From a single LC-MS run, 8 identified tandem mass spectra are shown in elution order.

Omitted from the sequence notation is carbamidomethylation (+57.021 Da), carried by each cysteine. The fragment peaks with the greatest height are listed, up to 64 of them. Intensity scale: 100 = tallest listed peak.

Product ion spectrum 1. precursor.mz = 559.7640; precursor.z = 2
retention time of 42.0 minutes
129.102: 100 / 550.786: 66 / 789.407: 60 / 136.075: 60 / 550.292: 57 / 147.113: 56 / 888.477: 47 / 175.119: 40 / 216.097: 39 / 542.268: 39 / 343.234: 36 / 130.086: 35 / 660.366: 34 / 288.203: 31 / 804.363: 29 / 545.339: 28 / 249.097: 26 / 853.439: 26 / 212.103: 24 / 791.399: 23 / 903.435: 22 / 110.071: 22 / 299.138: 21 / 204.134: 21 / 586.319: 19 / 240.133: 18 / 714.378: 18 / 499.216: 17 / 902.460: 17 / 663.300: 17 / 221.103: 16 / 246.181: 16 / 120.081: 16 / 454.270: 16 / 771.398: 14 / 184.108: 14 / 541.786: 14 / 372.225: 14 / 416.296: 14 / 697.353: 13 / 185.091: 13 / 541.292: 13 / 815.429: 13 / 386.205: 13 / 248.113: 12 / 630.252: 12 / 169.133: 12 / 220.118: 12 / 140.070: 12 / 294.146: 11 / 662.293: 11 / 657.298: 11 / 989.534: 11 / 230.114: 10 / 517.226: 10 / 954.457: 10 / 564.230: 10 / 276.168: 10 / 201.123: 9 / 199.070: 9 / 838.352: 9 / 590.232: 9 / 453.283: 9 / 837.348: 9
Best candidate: SQVFDHETR
P(correct): 0.99
Chemical formula: C47H71N15O17; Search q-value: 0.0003; Precursor neutral mass: 1117.513 Da
Ion assignments:
129.102: 100 "?" / 550.786: 66 "?" / 789.407: 60 "?" / 136.075: 60 "?" / 550.292: 57 "?" / 147.113: 56 "?" / 888.477: 47 "?" / 175.119: 40 "y(1)+" / 216.097: 39 "b(2)+" / 542.268: 39 "y(4)+" / 343.234: 36 "?" / 130.086: 35 "?" / 660.366: 34 "?" / 288.203: 31 "?" / 804.363: 29 "y(6)+" / 545.339: 28 "?" / 249.097: 26 "?" / 853.439: 26 "?" / 212.103: 24 "?" / 791.399: 23 "?" / 903.435: 22 "y(7)+" / 110.071: 22 "imm(H)" / 299.138: 21 "?" / 204.134: 21 "?" / 586.319: 19 "?" / 240.133: 18 "?" / 714.378: 18 "?" / 499.216: 17 "?" / 902.460: 17 "?" / 663.300: 17 "?" / 221.103: 16 "?" / 246.181: 16 "?" / 120.081: 16 "imm(F)" / 454.270: 16 "?" / 771.398: 14 "?" / 184.108: 14 "?" / 541.786: 14 "?" / 372.225: 14 "?" / 416.296: 14 "?" / 697.353: 13 "?" / 185.091: 13 "?" / 541.292: 13 "?" / 815.429: 13 "?" / 386.205: 13 "?" / 248.113: 12 "?" / 630.252: 12 "?" / 169.133: 12 "?" / 220.118: 12 "?" / 140.070: 12 "?" / 294.146: 11 "?" / 662.293: 11 "?" / 657.298: 11 "y(5)+" / 989.534: 11 "?" / 230.114: 10 "?" / 517.226: 10 "?" / 954.457: 10 "?" / 564.230: 10 "?" / 276.168: 10 "y(2)+" / 201.123: 9 "?" / 199.070: 9 "b(2)-NH3+" / 838.352: 9 "?" / 590.232: 9 "?" / 453.283: 9 "?" / 837.348: 9 "?"
Probable co-eluting peptide: QTVEDEKLR (2+), giving b(2)+ 230.114, y(2)+ 288.203, y(3)+ 416.296, y(4)+ 545.339, y(5)+ 660.366, y(6)+ 789.407, y(7)+ 888.477

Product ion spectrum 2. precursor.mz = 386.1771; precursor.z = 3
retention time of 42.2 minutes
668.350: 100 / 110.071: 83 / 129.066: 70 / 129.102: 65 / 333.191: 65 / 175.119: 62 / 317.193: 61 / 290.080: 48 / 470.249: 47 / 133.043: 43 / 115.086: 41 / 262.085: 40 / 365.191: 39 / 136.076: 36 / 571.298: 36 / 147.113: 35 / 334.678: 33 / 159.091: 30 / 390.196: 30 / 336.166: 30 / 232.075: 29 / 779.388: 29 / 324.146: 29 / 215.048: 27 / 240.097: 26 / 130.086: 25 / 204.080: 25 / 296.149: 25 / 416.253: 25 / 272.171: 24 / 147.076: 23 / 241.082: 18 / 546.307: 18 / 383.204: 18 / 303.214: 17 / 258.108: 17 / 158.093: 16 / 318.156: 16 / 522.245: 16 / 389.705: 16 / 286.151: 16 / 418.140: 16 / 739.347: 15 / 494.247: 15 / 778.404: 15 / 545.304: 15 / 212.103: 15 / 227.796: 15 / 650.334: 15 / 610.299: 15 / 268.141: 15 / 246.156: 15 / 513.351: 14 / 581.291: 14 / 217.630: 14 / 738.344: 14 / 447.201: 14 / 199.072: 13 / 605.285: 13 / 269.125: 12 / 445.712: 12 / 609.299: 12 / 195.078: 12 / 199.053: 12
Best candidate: ACEQPTHWK
P(correct): 0.99
Chemical formula: C50H73N15O15S; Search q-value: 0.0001; Precursor neutral mass: 1155.509 Da
Ion assignments:
668.350: 100 "y(5)+" / 110.071: 83 "imm(H)" / 129.066: 70 "?" / 129.102: 65 "y(1)-H2O+" / 333.191: 65 "y(2)+" / 175.119: 62 "?" / 317.193: 61 "?" / 290.080: 48 "?" / 470.249: 47 "y(3)+" / 133.043: 43 "imm(C(cam))" / 115.086: 41 "?" / 262.085: 40 "?" / 365.191: 39 "?" / 136.076: 36 "?" / 571.298: 36 "y(4)+" / 147.113: 35 "y(1)+" / 334.678: 33 "y(5)++" / 159.091: 30 "imm(W)" / 390.196: 30 "y(6)-NH3++" / 336.166: 30 "int. PTH" / 232.075: 29 "b(2)+" / 779.388: 29 "y(6)-NH3+" / 324.146: 29 "?" / 215.048: 27 "?" / 240.097: 26 "?" / 130.086: 25 "y(1)-NH3+" / 204.080: 25 "a(2)+" / 296.149: 25 "?" / 416.253: 25 "?" / 272.171: 24 "?" / 147.076: 23 "?" / 241.082: 18 "?" / 546.307: 18 "?" / 383.204: 18 "?" / 303.214: 17 "?" / 258.108: 17 "?" / 158.093: 16 "?" / 318.156: 16 "int. PTH-H2O" / 522.245: 16 "int. PTHW" / 389.705: 16 "y(6)-H2O++" / 286.151: 16 "y(4)++" / 418.140: 16 "int. CEQ" / 739.347: 15 "?" / 494.247: 15 "?" / 778.404: 15 "y(6)-H2O+" / 545.304: 15 "?" / 212.103: 15 "?" / 227.796: 15 "?" / 650.334: 15 "y(5)-H2O+" / 610.299: 15 "?" / 268.141: 15 "?" / 246.156: 15 "?" / 513.351: 14 "?" / 581.291: 14 "?" / 217.630: 14 "?" / 738.344: 14 "?" / 447.201: 14 "?" / 199.072: 13 "?" / 605.285: 13 "?" / 269.125: 12 "?" / 445.712: 12 "?" / 609.299: 12 "?" / 195.078: 12 "?" / 199.053: 12 "?"

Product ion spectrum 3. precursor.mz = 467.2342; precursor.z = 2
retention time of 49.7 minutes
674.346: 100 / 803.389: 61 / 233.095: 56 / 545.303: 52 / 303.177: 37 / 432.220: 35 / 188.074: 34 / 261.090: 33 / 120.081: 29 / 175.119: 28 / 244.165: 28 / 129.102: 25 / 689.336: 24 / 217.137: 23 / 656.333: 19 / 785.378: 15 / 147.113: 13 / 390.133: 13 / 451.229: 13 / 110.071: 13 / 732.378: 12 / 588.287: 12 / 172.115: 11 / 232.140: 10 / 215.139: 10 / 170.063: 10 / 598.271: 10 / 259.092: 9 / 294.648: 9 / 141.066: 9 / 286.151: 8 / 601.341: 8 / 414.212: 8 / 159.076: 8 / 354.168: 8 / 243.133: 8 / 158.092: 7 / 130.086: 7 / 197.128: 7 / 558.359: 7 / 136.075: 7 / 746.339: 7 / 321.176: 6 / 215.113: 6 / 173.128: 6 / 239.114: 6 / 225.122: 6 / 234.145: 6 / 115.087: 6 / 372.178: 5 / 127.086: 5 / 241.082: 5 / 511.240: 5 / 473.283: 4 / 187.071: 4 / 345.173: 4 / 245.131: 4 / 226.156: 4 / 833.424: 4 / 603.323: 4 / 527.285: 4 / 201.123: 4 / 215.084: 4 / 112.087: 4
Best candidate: MITHFER
P(correct): 0.90
Chemical formula: C41H64N12O11S; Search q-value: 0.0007; Precursor neutral mass: 932.454 Da
Ion assignments:
674.346: 100 "?" / 803.389: 61 "?" / 233.095: 56 "?" / 545.303: 52 "?" / 303.177: 37 "?" / 432.220: 35 "?" / 188.074: 34 "?" / 261.090: 33 "?" / 120.081: 29 "imm(F)" / 175.119: 28 "y(1)+" / 244.165: 28 "?" / 129.102: 25 "?" / 689.336: 24 "y(5)+" / 217.137: 23 "a(2)+" / 656.333: 19 "?" / 785.378: 15 "?" / 147.113: 13 "?" / 390.133: 13 "?" / 451.229: 13 "y(3)+" / 110.071: 13 "imm(H)" / 732.378: 12 "?" / 588.287: 12 "y(4)+" / 172.115: 11 "?" / 232.140: 10 "?" / 215.139: 10 "?" / 170.063: 10 "?" / 598.271: 10 "?" / 259.092: 9 "?" / 294.648: 9 "y(4)++" / 141.066: 9 "?" / 286.151: 8 "y(2)-H2O+" / 601.341: 8 "?" / 414.212: 8 "?" / 159.076: 8 "?" / 354.168: 8 "?" / 243.133: 8 "?" / 158.092: 7 "y(1)-NH3+" / 130.086: 7 "?" / 197.128: 7 "?" / 558.359: 7 "?" / 136.075: 7 "?" / 746.339: 7 "?" / 321.176: 6 "?" / 215.113: 6 "?" / 173.128: 6 "?" / 239.114: 6 "?" / 225.122: 6 "?" / 234.145: 6 "?" / 115.087: 6 "?" / 372.178: 5 "?" / 127.086: 5 "?" / 241.082: 5 "?" / 511.240: 5 "?" / 473.283: 4 "?" / 187.071: 4 "?" / 345.173: 4 "y(5)++" / 245.131: 4 "b(2)+" / 226.156: 4 "?" / 833.424: 4 "?" / 603.323: 4 "?" / 527.285: 4 "?" / 201.123: 4 "?" / 215.084: 4 "?" / 112.087: 4 "imm(R-NH3)"
Probable co-eluting peptide: VTMQQVAR (2+), giving b(2)+ 201.123, y(4)+ 473.283, y(5)+ 601.341, y(6)+ 732.378, y(7)+ 833.424

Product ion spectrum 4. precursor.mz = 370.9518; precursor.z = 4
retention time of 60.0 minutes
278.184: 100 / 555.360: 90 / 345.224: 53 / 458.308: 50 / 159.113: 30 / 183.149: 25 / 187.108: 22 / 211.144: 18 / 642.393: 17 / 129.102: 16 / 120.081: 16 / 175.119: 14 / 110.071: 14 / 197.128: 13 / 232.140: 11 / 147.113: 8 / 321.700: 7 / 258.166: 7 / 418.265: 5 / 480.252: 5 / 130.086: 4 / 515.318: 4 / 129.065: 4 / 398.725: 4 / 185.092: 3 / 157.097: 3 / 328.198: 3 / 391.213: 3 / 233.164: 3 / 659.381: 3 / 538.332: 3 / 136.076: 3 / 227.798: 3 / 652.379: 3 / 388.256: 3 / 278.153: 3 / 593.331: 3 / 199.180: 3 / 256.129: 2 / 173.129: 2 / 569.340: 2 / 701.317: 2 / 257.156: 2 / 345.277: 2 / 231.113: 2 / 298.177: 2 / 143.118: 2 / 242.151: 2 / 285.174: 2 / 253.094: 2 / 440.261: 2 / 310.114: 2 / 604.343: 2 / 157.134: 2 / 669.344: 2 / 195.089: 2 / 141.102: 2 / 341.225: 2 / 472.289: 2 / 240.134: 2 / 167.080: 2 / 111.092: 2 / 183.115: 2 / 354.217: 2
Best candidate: QLQDSLHDLQKR
P(correct): 0.90
Chemical formula: C62H105N21O21; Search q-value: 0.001; Precursor neutral mass: 1479.778 Da
Ion assignments:
278.184: 100 "?" / 555.360: 90 "?" / 345.224: 53 "?" / 458.308: 50 "?" / 159.113: 30 "?" / 183.149: 25 "?" / 187.108: 22 "?" / 211.144: 18 "?" / 642.393: 17 "?" / 129.102: 16 "?" / 120.081: 16 "?" / 175.119: 14 "y(1)+" / 110.071: 14 "imm(H)" / 197.128: 13 "?" / 232.140: 11 "?" / 147.113: 8 "?" / 321.700: 7 "?" / 258.166: 7 "?" / 418.265: 5 "?" / 480.252: 5 "?" / 130.086: 4 "?" / 515.318: 4 "?" / 129.065: 4 "?" / 398.725: 4 "y(6)++" / 185.092: 3 "?" / 157.097: 3 "?" / 328.198: 3 "?" / 391.213: 3 "?" / 233.164: 3 "?" / 659.381: 3 "y(5)+" / 538.332: 3 "?" / 136.076: 3 "?" / 227.798: 3 "?" / 652.379: 3 "?" / 388.256: 3 "?" / 278.153: 3 "?" / 593.331: 3 "?" / 199.180: 3 "?" / 256.129: 2 "?" / 173.129: 2 "?" / 569.340: 2 "?" / 701.317: 2 "?" / 257.156: 2 "?" / 345.277: 2 "?" / 231.113: 2 "?" / 298.177: 2 "?" / 143.118: 2 "?" / 242.151: 2 "b(2)+" / 285.174: 2 "?" / 253.094: 2 "?" / 440.261: 2 "?" / 310.114: 2 "?" / 604.343: 2 "?" / 157.134: 2 "?" / 669.344: 2 "?" / 195.089: 2 "?" / 141.102: 2 "?" / 341.225: 2 "?" / 472.289: 2 "?" / 240.134: 2 "?" / 167.080: 2 "?" / 111.092: 2 "?" / 183.115: 2 "?" / 354.217: 2 "?"

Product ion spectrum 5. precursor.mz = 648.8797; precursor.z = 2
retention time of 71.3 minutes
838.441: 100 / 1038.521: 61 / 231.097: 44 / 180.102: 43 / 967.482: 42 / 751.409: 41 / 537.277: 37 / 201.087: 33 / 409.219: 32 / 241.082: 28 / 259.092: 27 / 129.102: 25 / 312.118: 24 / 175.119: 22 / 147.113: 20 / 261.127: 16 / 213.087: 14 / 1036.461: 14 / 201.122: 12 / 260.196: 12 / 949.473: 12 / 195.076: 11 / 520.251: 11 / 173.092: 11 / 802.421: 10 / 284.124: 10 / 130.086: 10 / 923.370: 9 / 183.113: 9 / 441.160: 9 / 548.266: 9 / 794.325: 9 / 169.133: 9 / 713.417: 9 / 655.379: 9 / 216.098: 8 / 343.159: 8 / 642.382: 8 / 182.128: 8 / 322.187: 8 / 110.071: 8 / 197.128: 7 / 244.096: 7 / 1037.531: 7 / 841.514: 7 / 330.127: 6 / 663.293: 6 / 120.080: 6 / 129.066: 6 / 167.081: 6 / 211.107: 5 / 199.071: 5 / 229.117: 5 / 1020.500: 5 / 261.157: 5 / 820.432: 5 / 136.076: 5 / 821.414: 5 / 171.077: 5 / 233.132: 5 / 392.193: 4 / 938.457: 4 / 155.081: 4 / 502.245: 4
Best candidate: VGGEIKAPAVDIK
P(correct): 0.90
Chemical formula: C58H101N15O18; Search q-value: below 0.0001; Precursor neutral mass: 1295.745 Da
Ion assignments:
838.441: 100 "?" / 1038.521: 61 "?" / 231.097: 44 "?" / 180.102: 43 "?" / 967.482: 42 "?" / 751.409: 41 "?" / 537.277: 37 "?" / 201.087: 33 "?" / 409.219: 32 "?" / 241.082: 28 "?" / 259.092: 27 "?" / 129.102: 25 "a(2)+" / 312.118: 24 "?" / 175.119: 22 "?" / 147.113: 20 "y(1)+" / 261.127: 16 "?" / 213.087: 14 "?" / 1036.461: 14 "?" / 201.122: 12 "?" / 260.196: 12 "y(2)+" / 949.473: 12 "?" / 195.076: 11 "?" / 520.251: 11 "?" / 173.092: 11 "?" / 802.421: 10 "?" / 284.124: 10 "?" / 130.086: 10 "y(1)-NH3+" / 923.370: 9 "?" / 183.113: 9 "?" / 441.160: 9 "?" / 548.266: 9 "?" / 794.325: 9 "?" / 169.133: 9 "?" / 713.417: 9 "y(7)+" / 655.379: 9 "b(7)+" / 216.098: 8 "?" / 343.159: 8 "b(4)+" / 642.382: 8 "y(6)+" / 182.128: 8 "?" / 322.187: 8 "?" / 110.071: 8 "?" / 197.128: 7 "?" / 244.096: 7 "?" / 1037.531: 7 "?" / 841.514: 7 "y(8)+" / 330.127: 6 "?" / 663.293: 6 "?" / 120.080: 6 "?" / 129.066: 6 "?" / 167.081: 6 "?" / 211.107: 5 "?" / 199.071: 5 "?" / 229.117: 5 "?" / 1020.500: 5 "?" / 261.157: 5 "?" / 820.432: 5 "?" / 136.076: 5 "?" / 821.414: 5 "?" / 171.077: 5 "?" / 233.132: 5 "?" / 392.193: 4 "?" / 938.457: 4 "?" / 155.081: 4 "?" / 502.245: 4 "?"
Probable co-eluting peptide: EEAESTLQSFR (2+), giving y(1)+ 175.119, b(2)+ 259.092, y(2)+ 322.187, b(3)+ 330.127, y(3)+ 409.219, y(4)+ 537.277, y(6)+ 751.409, y(7)+ 838.441, y(8)+ 967.482, y(9)+ 1038.521

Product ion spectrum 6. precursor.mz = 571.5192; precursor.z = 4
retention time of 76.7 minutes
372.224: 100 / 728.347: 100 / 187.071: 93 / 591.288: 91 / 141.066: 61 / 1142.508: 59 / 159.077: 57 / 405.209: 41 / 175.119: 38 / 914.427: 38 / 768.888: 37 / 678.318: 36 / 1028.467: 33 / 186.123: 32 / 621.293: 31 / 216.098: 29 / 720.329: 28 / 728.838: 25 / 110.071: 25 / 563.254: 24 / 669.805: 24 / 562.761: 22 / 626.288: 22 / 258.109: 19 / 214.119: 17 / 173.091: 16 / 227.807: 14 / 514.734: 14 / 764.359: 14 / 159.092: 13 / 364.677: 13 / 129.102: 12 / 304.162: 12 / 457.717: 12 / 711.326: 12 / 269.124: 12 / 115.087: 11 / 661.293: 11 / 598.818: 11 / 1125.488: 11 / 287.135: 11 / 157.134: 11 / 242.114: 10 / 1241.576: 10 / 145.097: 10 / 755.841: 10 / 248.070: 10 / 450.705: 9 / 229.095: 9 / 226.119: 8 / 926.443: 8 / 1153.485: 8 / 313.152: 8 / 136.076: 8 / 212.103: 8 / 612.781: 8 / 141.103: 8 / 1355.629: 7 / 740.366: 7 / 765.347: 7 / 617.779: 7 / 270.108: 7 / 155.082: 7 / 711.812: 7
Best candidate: SCALAEDPQDLRDGFQHPAR
P(correct): 0.90
Chemical formula: C95H147N31O33S; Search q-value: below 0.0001; Precursor neutral mass: 2282.048 Da
Ion assignments:
372.224: 100 "?" / 728.347: 100 "?" / 187.071: 93 "?" / 591.288: 91 "?" / 141.066: 61 "?" / 1142.508: 59 "?" / 159.077: 57 "?" / 405.209: 41 "?" / 175.119: 38 "y(1)+" / 914.427: 38 "?" / 768.888: 37 "y(13)++" / 678.318: 36 "?" / 1028.467: 33 "?" / 186.123: 32 "?" / 621.293: 31 "?" / 216.098: 29 "?" / 720.329: 28 "?" / 728.838: 25 "?" / 110.071: 25 "imm(H)" / 563.254: 24 "?" / 669.805: 24 "b(12)-H2O++" / 562.761: 22 "?" / 626.288: 22 "?" / 258.109: 19 "?" / 214.119: 17 "?" / 173.091: 16 "?" / 227.807: 14 "?" / 514.734: 14 "?" / 764.359: 14 "?" / 159.092: 13 "?" / 364.677: 13 "?" / 129.102: 12 "?" / 304.162: 12 "?" / 457.717: 12 "?" / 711.326: 12 "?" / 269.124: 12 "?" / 115.087: 11 "?" / 661.293: 11 "?" / 598.818: 11 "y(10)++" / 1125.488: 11 "?" / 287.135: 11 "?" / 157.134: 11 "?" / 242.114: 10 "?" / 1241.576: 10 "?" / 145.097: 10 "?" / 755.841: 10 "b(14)-H2O++" / 248.070: 10 "b(2)+" / 450.705: 9 "?" / 229.095: 9 "?" / 226.119: 8 "?" / 926.443: 8 "y(16)++" / 1153.485: 8 "?" / 313.152: 8 "?" / 136.076: 8 "?" / 212.103: 8 "?" / 612.781: 8 "?" / 141.103: 8 "?" / 1355.629: 7 "?" / 740.366: 7 "?" / 765.347: 7 "?" / 617.779: 7 "?" / 270.108: 7 "?" / 155.082: 7 "?" / 711.812: 7 "?"
Probable co-eluting peptide: ADATNVNNWHWTER (3+), giving b(2)+ 187.071, b(3)+ 258.109, y(2)+ 304.162, y(3)+ 405.209, y(4)+ 591.288, y(5)+ 728.347, y(6)+ 914.427, y(7)+ 1028.467, y(8)+ 1142.508, y(9)+ 1241.576, y(10)+ 1355.629

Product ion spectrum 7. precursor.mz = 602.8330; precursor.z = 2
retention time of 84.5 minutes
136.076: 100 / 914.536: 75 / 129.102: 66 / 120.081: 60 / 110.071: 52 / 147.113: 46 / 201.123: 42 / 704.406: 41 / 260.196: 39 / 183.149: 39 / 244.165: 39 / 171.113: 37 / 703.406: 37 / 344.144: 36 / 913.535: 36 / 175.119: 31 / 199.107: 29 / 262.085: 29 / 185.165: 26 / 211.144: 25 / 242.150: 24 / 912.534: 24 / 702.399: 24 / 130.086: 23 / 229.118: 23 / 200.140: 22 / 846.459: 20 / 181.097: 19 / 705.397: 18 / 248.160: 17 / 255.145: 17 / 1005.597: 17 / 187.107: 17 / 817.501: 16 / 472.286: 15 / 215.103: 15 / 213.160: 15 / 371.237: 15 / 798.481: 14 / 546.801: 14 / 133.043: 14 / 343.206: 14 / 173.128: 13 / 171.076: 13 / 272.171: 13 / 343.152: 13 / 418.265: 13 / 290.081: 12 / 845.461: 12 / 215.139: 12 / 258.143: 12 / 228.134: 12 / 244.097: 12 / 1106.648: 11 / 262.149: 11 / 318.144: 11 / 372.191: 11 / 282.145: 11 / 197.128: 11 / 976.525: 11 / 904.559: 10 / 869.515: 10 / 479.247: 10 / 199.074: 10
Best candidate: ATYAGGLVLDPK
P(correct): 0.99
Chemical formula: C55H89N13O17; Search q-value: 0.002; Precursor neutral mass: 1203.651 Da
Ion assignments:
136.076: 100 "imm(Y)" / 914.536: 75 "?" / 129.102: 66 "y(1)-H2O+" / 120.081: 60 "?" / 110.071: 52 "?" / 147.113: 46 "y(1)+" / 201.123: 42 "?" / 704.406: 41 "?" / 260.196: 39 "?" / 183.149: 39 "?" / 244.165: 39 "y(2)+" / 171.113: 37 "?" / 703.406: 37 "?" / 344.144: 36 "?" / 913.535: 36 "?" / 175.119: 31 "?" / 199.107: 29 "?" / 262.085: 29 "?" / 185.165: 26 "?" / 211.144: 25 "?" / 242.150: 24 "?" / 912.534: 24 "?" / 702.399: 24 "?" / 130.086: 23 "y(1)-NH3+" / 229.118: 23 "?" / 200.140: 22 "?" / 846.459: 20 "b(9)+" / 181.097: 19 "?" / 705.397: 18 "?" / 248.160: 17 "?" / 255.145: 17 "?" / 1005.597: 17 "?" / 187.107: 17 "?" / 817.501: 16 "?" / 472.286: 15 "y(4)+" / 215.103: 15 "?" / 213.160: 15 "?" / 371.237: 15 "?" / 798.481: 14 "y(8)+" / 546.801: 14 "?" / 133.043: 14 "?" / 343.206: 14 "?" / 173.128: 13 "?" / 171.076: 13 "?" / 272.171: 13 "?" / 343.152: 13 "?" / 418.265: 13 "?" / 290.081: 12 "?" / 845.461: 12 "?" / 215.139: 12 "?" / 258.143: 12 "?" / 228.134: 12 "?" / 244.097: 12 "?" / 1106.648: 11 "?" / 262.149: 11 "?" / 318.144: 11 "b(3)-H2O+" / 372.191: 11 "?" / 282.145: 11 "?" / 197.128: 11 "?" / 976.525: 11 "?" / 904.559: 10 "?" / 869.515: 10 "y(9)+" / 479.247: 10 "?" / 199.074: 10 "?"

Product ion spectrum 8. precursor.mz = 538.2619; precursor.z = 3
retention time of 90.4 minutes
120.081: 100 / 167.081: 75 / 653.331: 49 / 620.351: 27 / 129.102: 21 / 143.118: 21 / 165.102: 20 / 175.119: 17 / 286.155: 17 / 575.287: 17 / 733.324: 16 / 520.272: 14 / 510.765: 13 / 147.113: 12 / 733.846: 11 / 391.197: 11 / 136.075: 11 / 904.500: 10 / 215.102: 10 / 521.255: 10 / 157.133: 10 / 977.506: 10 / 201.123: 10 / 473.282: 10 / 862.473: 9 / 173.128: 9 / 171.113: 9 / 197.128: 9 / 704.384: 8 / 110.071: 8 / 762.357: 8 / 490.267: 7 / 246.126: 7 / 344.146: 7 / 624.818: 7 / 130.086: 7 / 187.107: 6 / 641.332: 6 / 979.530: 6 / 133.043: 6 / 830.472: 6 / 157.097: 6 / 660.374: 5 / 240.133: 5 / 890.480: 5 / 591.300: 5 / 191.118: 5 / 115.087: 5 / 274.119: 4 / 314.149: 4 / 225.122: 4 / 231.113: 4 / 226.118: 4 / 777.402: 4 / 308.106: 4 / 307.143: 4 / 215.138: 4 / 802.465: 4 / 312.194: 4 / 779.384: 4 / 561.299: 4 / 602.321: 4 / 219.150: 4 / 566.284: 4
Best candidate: FCGVEAAVSEMTRR
P(correct): 0.90
Chemical formula: C66H109N21O22S2; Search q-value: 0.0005; Precursor neutral mass: 1611.764 Da
Ion assignments:
120.081: 100 "imm(F)" / 167.081: 75 "?" / 653.331: 49 "y(12)++" / 620.351: 27 "?" / 129.102: 21 "?" / 143.118: 21 "?" / 165.102: 20 "?" / 175.119: 17 "y(1)+" / 286.155: 17 "?" / 575.287: 17 "y(10)++" / 733.324: 16 "?" / 520.272: 14 "?" / 510.765: 13 "y(9)++" / 147.113: 12 "?" / 733.846: 11 "?" / 391.197: 11 "?" / 136.075: 11 "?" / 904.500: 10 "?" / 215.102: 10 "?" / 521.255: 10 "?" / 157.133: 10 "?" / 977.506: 10 "?" / 201.123: 10 "?" / 473.282: 10 "?" / 862.473: 9 "?" / 173.128: 9 "?" / 171.113: 9 "?" / 197.128: 9 "?" / 704.384: 8 "?" / 110.071: 8 "?" / 762.357: 8 "y(6)-NH3+" / 490.267: 7 "?" / 246.126: 7 "?" / 344.146: 7 "?" / 624.818: 7 "y(11)++" / 130.086: 7 "?" / 187.107: 6 "?" / 641.332: 6 "?" / 979.530: 6 "?" / 133.043: 6 "imm(C(cam))" / 830.472: 6 "?" / 157.097: 6 "?" / 660.374: 5 "?" / 240.133: 5 "?" / 890.480: 5 "?" / 591.300: 5 "?" / 191.118: 5 "?" / 115.087: 5 "?" / 274.119: 4 "?" / 314.149: 4 "?" / 225.122: 4 "?" / 231.113: 4 "?" / 226.118: 4 "?" / 777.402: 4 "?" / 308.106: 4 "b(2)+" / 307.143: 4 "?" / 215.138: 4 "?" / 802.465: 4 "?" / 312.194: 4 "?" / 779.384: 4 "y(6)+" / 561.299: 4 "?" / 602.321: 4 "?" / 219.150: 4 "?" / 566.284: 4 "y(10)-H2O++"
Probable co-eluting peptide: VDEIFGQLR (2+), giving b(2)+ 215.102, b(3)+ 344.146, y(4)+ 473.282, y(5)+ 620.351, y(7)+ 862.473, y(8)+ 977.506

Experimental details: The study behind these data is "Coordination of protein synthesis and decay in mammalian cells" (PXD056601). The sample derives from Mus musculus. The proteins had been digested by trypsin. Peptides were fragmented with HCD and the spectra were recorded on Orbitrap Exploris 480.